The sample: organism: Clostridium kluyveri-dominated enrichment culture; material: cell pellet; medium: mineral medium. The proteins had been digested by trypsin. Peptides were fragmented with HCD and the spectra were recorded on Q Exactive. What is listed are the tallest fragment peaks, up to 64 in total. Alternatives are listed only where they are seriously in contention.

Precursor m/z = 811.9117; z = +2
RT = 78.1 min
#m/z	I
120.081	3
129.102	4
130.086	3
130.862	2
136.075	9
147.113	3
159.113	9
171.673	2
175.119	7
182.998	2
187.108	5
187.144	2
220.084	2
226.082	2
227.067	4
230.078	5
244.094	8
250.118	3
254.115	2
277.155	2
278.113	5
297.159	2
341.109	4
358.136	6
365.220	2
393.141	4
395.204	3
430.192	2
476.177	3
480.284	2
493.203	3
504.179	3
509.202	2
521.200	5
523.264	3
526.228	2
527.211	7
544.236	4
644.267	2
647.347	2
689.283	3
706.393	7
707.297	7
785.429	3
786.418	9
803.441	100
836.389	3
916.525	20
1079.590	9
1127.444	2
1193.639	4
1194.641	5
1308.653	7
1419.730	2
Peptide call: SVQDNYIPPTIGYR (near certain, 99%)
PTMs: none | Molecular formula: C73H111N19O23 | Backbone bonds with an ion: 9 of 13 | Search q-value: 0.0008 | Precursor neutral mass: 1621.809 Da
Identified fragments:
175.119 → y1+
395.204 → y3+
706.393 → y6+
803.441 → y7+
916.525 → y8+
1079.590 → y9+
1193.639 → y10+
1308.653 → y11+
187.108 → b2+
430.192 → b4+
544.236 → b5+
707.297 → b6+
785.429 → y7-H2O+
786.418 → y7-NH3+
297.159 → b3-H2O+
526.228 → b5-H2O+
527.211 → b5-NH3+
689.283 → b6-H2O+
159.113 → a2+
230.078 → DN internal
244.094 → QD internal
250.118 → NY-CO internal
277.155 → YI internal
278.113 → NY internal
358.136 → QDN internal
393.141 → DNY internal
521.200 → QDNY internal
136.075 → imm. Y
1194.641 → y10+ isotope